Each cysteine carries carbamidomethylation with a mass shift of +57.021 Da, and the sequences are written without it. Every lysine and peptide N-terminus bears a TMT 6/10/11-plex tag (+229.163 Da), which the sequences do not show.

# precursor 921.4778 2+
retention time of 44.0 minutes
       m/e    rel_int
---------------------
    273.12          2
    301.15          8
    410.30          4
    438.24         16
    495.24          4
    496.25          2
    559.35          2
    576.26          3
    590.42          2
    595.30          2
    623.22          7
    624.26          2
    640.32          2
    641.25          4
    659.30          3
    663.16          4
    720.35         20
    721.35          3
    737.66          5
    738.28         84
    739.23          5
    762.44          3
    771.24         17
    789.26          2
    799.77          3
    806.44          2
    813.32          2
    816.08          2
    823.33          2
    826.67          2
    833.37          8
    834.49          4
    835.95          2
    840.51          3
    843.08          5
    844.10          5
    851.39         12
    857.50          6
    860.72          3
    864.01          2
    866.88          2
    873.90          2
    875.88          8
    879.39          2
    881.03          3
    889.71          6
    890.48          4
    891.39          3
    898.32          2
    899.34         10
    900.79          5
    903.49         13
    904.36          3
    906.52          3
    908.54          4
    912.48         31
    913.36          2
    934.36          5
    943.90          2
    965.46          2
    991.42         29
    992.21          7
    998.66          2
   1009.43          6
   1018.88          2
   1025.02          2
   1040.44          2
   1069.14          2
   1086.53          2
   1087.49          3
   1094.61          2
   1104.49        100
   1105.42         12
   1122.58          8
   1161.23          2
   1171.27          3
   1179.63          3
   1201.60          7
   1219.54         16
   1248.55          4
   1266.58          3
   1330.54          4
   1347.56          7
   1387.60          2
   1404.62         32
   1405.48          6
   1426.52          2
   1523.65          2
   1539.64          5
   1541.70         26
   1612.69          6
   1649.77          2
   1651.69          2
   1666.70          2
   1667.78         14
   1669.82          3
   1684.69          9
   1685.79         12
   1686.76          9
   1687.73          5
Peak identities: y(4) 576.26, y(5) +S 663.16, y(8) +TLG 934.36, y(9) +G 991.42, y(10) +L 1104.49, y(11) +D 1219.54, y(12) +Q 1347.56, y(13) +G 1404.62, y(14) +H 1541.70, y(14)++ 771.24, b(1) +A 301.15, b(2) +H 438.24, b(3) +G 495.24, b(4) +Q 623.22, b(5) +D 738.28, b(6) +L 851.39, b(7) +G 908.54, b(8) +T 1009.43, b(9) +L 1122.58, b(10) +G 1179.63, b(11) +S 1266.58, b(13) +CL 1539.64, b(14) +Q 1667.78, y(10)-H2O 1086.53, y(10)-NH3 1087.49, y(11)-H2O 1201.60, y(12)-NH3 1330.54, b(11)-H2O 1248.55, b(14)-H2O 1649.77, a(1) 273.12, a(2) 410.30, b(5)-H2O or y(6) 720.35, precursor-H2O++ 912.48, b(4) M+1 624.26, b(5) M+1 739.23, y(10) M+1 1105.42, y(13) M+1 1405.48
First choice: AHGQDLGTLGSCLQR
Estimated probability: 99%
Mods: only the fixed ones
Elemental formula: C73[13C]4H129N24[15N]O25S
Calculated monoisotopic mass: 1840.9417 Da
Error: -0.3 ppm
Cleavages seen: 13 of 14
Observed mass: 1840.941 Da
Residues the ladder does not order: C12-L13

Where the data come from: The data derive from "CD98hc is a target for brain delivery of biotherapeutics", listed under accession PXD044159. Material from Homo sapiens was analysed. Digest: trypsin. Precursors were fragmented using CID; instrument: Orbitrap Fusion. MS2 resolution: low (0.5 m/z tolerance).